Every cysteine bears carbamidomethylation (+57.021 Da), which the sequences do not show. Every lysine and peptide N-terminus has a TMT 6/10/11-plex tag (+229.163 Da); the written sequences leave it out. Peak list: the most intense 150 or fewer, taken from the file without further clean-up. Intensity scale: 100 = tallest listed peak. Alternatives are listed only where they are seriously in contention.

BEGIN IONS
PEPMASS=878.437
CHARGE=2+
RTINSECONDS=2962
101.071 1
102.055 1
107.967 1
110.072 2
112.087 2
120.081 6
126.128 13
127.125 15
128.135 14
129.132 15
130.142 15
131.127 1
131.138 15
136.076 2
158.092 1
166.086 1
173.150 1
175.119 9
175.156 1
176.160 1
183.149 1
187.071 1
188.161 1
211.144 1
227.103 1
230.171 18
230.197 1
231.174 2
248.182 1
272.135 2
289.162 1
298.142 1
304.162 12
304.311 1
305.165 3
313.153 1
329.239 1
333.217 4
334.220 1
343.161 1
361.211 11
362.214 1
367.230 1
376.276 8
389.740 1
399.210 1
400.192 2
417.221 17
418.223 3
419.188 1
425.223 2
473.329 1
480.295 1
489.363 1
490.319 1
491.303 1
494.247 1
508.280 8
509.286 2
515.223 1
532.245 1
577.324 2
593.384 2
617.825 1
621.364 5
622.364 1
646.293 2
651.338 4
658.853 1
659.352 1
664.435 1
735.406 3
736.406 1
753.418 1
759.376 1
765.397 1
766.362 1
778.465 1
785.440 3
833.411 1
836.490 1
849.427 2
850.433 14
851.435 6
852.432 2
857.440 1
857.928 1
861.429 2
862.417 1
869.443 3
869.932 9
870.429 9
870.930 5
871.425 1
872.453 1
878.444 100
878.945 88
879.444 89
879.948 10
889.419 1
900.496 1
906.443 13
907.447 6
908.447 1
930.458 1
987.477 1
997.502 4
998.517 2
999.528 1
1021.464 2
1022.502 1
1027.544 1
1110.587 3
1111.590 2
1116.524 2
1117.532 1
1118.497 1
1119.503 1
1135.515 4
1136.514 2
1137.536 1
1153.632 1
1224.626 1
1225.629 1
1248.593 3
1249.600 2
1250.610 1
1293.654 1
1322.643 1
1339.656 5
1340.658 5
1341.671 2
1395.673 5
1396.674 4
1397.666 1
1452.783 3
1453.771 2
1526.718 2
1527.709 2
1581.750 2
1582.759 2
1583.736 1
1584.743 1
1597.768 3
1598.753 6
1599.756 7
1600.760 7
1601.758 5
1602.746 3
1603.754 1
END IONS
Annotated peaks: 175.119 y1, 289.162 y2, 417.221 y3, 532.245 y4, 646.293 y5, 759.376 y6, 906.443 y7, 1021.464 y8, 1135.515 y9, 1248.593 y10, 1395.673 y11, 361.211 b1, 508.280 b2, 621.364 b3, 735.406 b4, 850.433 b5, 997.502 b6, 1110.587 b7, 1224.626 b8, 1339.656 b9, 1581.750 b11, 158.092 y1-NH3, 272.135 y2-NH3, 399.210 y3-H2O, 400.192 y3-NH3, 515.223 y4-NH3, 889.419 y7-NH3, 1118.497 y9-NH3, 833.411 b5-NH3, 1322.643 b9-NH3, 333.217 a1, 869.932 p-NH3^2+, 878.444 p^2+, 343.161 LND internal, 101.071 imm(Q), 112.087 imm(R-NH3), 120.081 imm(F), 230.171 cleaved tag, 126.128 tag reporter, 127.125 tag reporter, 128.135 tag reporter, 129.132 tag reporter, 130.142 tag reporter, 131.138 tag reporter, 231.174 cleaved tag 13C, 334.220 a1 13C, 362.214 b1 13C, 418.223 y3 13C, 509.286 b2 13C, 622.364 b3 13C, 736.406 b4 13C, 851.435 b5 13C, 852.432 b5 13C2, 870.429 p-NH3^2+ 13C, 870.930 p-NH3^2+ 13C2, 871.425 p-NH3^2+ 13C3, 878.945 p^2+ 13C, 879.444 p^2+ 13C2, 879.948 p^2+ 13C3, 907.447 y7 13C, 908.447 y7 13C2, 1111.590 b7 13C, 1119.503 y9-NH3 13C, 1136.514 y9 13C, 1225.629 b8 13C, 1249.600 y10 13C, 1250.610 y10 13C2, 1340.658 b9 13C, 1341.671 b9 13C2, 1396.674 y11 13C, 1397.666 y11 13C2, 1582.759 b11 13C
Sequences that fit:
* MFLNDFLNDQNR (99%)
Formula: C74[13C]4H119N20[15N]O23S
Theoretical neutral mass: 1754.8613 Da
Protein: Hydroxymethylglutaryl-CoA synthase, cytoplasmic (Hmgcs1, P17425)
Taxon: Rattus norvegicus
Order not shown by the fragments: none

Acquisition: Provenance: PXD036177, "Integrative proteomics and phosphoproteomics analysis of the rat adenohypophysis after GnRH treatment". Material from Rattus norvegicus was analysed. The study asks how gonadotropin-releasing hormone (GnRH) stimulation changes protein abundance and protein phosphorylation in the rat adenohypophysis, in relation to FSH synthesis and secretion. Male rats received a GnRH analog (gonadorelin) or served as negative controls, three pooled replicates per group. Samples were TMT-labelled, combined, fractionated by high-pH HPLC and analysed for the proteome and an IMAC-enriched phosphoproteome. The sample: material: adenohypophysis; multiplexed conditions: negative control and GnRH (gonadorelin) treated. The peptides result from digestion with trypsin. The peptide ions were fragmented by HCD; the mass spectrometer was Q Exactive HF.